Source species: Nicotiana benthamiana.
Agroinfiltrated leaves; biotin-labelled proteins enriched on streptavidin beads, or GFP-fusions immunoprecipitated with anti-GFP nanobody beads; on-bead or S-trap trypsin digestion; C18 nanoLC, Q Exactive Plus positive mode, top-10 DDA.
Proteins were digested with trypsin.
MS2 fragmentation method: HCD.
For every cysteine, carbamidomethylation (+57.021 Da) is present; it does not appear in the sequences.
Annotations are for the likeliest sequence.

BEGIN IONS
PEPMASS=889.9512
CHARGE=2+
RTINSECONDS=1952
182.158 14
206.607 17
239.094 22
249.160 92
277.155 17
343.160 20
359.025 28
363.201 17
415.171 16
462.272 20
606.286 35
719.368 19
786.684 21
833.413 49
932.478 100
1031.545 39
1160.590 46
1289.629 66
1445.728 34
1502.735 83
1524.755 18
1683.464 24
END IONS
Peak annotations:
249.160 a2+
277.155 b2+
343.160 int(GGVE)
363.201 y3+
606.286 y5+
719.368 y6+
833.413 y7+
932.478 y8+
1031.545 y9+
1160.590 y10+
1289.629 y11+
1445.728 y13+
1502.735 y14+
Best hit: YIGGVEEVVNLNETSR
ID confidence: 0.99
PTMs: none | Precursor error: +1.8 ppm